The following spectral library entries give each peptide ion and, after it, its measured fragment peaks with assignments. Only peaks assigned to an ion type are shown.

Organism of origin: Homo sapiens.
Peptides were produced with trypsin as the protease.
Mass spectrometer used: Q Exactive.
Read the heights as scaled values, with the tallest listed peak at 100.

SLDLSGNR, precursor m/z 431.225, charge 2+
ion 173.129: 18 "a_2"
ion 175.119: 3 "y_1"
ion 201.124: 6 "b_2"
ion 229.119: 1 "int LD"
ion 316.151: 8 "b_3"
ion 346.184: 2 "y_3"
ion 433.216: 20 "y_4"
ion 546.299: 27 "y_5"
ion 661.327: 100 "y_6"
Confidence: firm

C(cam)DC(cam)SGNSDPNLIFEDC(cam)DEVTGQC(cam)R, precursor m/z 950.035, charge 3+
ion 212.102: 2 "int PN"
ion 276.064: 2 "b_2"
ion 325.187: 2 "int PNL"
ion 335.149: 3 "y_2"
ion 392.147: 1 "int FED"
ion 436.096: 2 "b_3"
ion 463.204: 1 "y_3"
ion 520.229: 13 "y_4"
ion 621.278: 27 "y_5"
ion 694.196: 4 "b_6"
ion 720.347: 16 "y_6"
ion 849.392: 18 "y_7"
ion 878.236: 4 "b_8-H2O"
ion 896.255: 19 "b_8"
ion 964.423: 7 "y_8"
ion 1107.351: 20 "b_10"
ion 1124.445: 26 "y_9"
ion 1220.434: 21 "b_11"
ion 1239.474: 36 "y_10"
ion 1368.515: 38 "y_11"
ion 1515.587: 100 "y_12"
Confidence: firm